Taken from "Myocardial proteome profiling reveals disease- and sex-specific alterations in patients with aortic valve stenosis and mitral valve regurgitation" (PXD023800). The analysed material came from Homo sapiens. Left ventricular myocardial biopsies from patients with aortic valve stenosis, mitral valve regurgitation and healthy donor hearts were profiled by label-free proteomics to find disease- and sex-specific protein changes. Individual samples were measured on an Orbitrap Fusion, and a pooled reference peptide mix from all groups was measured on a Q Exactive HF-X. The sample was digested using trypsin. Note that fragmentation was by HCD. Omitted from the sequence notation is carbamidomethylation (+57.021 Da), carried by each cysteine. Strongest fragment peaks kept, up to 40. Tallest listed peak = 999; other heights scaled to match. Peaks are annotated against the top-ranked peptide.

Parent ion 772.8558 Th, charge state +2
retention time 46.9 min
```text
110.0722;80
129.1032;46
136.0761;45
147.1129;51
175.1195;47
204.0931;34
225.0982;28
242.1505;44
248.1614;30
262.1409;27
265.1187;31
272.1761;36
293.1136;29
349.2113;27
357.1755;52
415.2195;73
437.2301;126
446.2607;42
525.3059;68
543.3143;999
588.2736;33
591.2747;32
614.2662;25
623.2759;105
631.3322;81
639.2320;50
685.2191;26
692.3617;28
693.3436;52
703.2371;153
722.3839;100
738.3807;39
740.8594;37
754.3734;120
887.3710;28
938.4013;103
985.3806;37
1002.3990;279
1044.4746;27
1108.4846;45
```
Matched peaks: {"110.0722": "imm H", "129.1032": "y1-18", "147.1129": "y1", "225.0982": "HS internal", "248.1614": "y2", "272.1761": "a2", "349.2113": "y3", "437.2301": "b3", "446.2607": "y4", "525.3059": "y5-18", "543.3143": "y5", "591.2747": "y11-64^2", "614.2662": "y11-18^2", "623.2759": "y11^2", "740.8594": "p-64^2", "887.3710": "b7", "938.4013": "b8-64", "1002.3990": "b8", "1108.4846": "y10"}
Candidate peptides:
- WLHSM(+15.99)TDDPPTTK	99%
PTMs: oxidation on M5
Molecular formula: C67H101N17O23S
Calculated monoisotopic mass: 1543.6977 Da
Share of listed intensity explained: 66%
From protein: NADH dehydrogenase [ubiquinone] 1 alpha subcomplex subunit 12 (NDUFA12, Q9UI09)
Taxon: Homo sapiens
Measured neutral mass: 1543.697 Da